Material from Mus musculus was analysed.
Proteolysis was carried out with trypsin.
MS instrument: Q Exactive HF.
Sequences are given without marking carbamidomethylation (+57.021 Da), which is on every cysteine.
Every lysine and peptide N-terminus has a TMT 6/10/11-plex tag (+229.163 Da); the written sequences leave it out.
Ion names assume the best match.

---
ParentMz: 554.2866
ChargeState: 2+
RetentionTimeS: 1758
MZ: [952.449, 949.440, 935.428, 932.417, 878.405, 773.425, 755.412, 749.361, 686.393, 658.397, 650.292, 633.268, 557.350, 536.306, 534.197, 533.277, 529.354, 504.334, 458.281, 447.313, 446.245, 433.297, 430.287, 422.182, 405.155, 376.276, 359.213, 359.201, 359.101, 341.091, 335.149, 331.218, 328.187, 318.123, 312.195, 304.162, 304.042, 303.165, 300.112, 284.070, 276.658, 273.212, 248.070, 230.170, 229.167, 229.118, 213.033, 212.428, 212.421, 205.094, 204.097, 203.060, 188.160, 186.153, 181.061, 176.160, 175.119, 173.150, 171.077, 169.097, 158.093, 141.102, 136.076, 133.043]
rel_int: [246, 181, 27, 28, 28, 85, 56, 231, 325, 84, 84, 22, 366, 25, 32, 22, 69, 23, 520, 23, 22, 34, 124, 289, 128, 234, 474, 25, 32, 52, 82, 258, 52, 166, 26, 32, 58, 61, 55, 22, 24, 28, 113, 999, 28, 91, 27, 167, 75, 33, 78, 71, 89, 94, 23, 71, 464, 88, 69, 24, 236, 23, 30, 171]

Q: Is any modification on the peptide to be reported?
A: The answer is no.

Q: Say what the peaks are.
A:
y1 175.119
y2 335.149
y3 422.182
y5 650.292
y6 749.361
b1 359.213
b2 458.281
b3 557.350
b4 686.393
b5 773.425
y1-NH3 158.093
y2-NH3 318.123
y3-NH3 405.155
y4-NH3 534.197
y5-NH3 633.268
b5-H2O 755.412
a1 331.218
a2 430.287
a3 529.354
a4 658.397
VE internal 229.118
SC internal 248.070
VVE internal 328.187
imm C(cam) 133.043
whole tag 230.170

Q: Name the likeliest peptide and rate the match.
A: EVVESCR
Confidence: 99%